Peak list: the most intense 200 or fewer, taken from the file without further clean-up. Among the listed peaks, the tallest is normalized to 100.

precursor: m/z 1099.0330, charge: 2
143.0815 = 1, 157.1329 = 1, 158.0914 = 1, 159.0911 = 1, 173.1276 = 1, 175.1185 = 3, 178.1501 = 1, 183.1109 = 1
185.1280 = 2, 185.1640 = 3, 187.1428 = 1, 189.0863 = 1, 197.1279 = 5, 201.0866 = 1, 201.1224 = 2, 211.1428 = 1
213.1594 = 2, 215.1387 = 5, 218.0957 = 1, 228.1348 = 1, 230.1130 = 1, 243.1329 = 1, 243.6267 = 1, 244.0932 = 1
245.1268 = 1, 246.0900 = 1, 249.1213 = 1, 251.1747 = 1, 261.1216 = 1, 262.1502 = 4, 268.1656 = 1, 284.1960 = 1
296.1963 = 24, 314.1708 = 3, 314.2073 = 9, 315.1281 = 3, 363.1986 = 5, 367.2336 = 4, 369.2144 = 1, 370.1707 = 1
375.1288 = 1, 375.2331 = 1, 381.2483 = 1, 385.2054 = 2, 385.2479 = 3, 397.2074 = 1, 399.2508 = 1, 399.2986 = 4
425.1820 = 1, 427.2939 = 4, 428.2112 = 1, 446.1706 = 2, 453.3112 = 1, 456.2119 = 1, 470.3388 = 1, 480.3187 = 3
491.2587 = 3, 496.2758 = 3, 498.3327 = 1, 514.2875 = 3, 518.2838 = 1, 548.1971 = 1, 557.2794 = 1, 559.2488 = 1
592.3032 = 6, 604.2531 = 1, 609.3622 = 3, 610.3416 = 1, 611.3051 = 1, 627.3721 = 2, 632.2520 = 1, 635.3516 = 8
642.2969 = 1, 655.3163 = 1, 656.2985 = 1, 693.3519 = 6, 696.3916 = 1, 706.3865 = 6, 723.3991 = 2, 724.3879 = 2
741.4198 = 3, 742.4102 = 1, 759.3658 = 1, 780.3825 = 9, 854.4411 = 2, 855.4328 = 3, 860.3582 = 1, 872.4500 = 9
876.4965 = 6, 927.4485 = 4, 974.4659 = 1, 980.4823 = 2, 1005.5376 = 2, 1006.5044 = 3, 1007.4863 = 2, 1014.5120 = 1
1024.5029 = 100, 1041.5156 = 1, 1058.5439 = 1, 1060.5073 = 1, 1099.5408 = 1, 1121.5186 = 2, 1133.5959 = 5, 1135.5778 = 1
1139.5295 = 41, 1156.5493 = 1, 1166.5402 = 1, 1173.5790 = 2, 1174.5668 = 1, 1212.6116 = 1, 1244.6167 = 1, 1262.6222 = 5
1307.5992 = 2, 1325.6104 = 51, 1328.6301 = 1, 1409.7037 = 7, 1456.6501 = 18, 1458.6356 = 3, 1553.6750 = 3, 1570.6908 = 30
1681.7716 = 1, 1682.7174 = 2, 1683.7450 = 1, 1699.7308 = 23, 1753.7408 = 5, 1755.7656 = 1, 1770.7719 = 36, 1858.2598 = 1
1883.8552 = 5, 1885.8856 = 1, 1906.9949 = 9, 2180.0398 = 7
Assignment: LTVIAENMWDPFSTTQTSR (very strong)
Mass error: -0.3 ppm | Share of listed intensity explained: 80% | Backbone bonds with an ion: 17 of 18 | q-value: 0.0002 | Residues whose order the peaks leave open: L1-T2
What each peak is: internal IA-CO 157.13 | y1-NH3 158.09 | Imm-W 159.09 | internal TV-CO 173.13 | y1 175.12 | internal TV-H2O 183.11 | internal IA 185.13 | internal VI-CO 185.16 | a2 187.14 | internal ST 189.09 | b2-H2O 197.13 | internal AE 201.09 | internal TV 201.12 | internal VI 213.16 | b2 215.14 | internal NM-CO 218.10 | internal TQ 230.11 | internal EN 244.09 | y2-NH3 245.13 | internal NM 246.09 | y2 262.15 | internal VIA 284.20 | b3-H2O 296.20 | internal IAE 314.17 | b3 314.21 | internal AEN 315.13 | y3 363.20 | a4 399.30 | b4 427.29 | internal IAEN 428.21 | internal AENM 446.17 | b5-H2O 480.32 | y4 491.26 | b5 498.33 | y5 592.30 | b6-H2O 609.36 | b6 627.37 | y6 693.35 | b7-H2O 723.40 | b7-NH3 724.39 | b7 741.42 | y7 780.38 | b8-H2O 854.44 | b8-NH3 855.43 | b8 872.45 | y8 927.45 | y9-NH3 1007.49 | y9 1024.50 | y10-H2O 1121.52 | y10 1139.53 | y11-H2O 1307.60 | y11 1325.61 | y12 1456.65 | y13-NH3 1553.68 | y13 1570.69 | y14-NH3 1682.72 | y14 1699.73 | y15-NH3 1753.74 | y15 1770.77 | y16 1883.86

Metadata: The sample under study is from Homo sapiens. Recorded for this sample: strain: HCT116; material: cells; treatment: doxorubicin and biotin; dose: doxorubicin 1 µM; biotin 50 µM; time: 24 h; medium: McCoy's 5A with dialyzed FBS; extract: streptavidin enrichment of biotinylated proteins. The proteins were cleaved with trypsin. Mass spectrometer used: Q Exactive. The software merged each recognised isotope cluster into one peak at charge 1.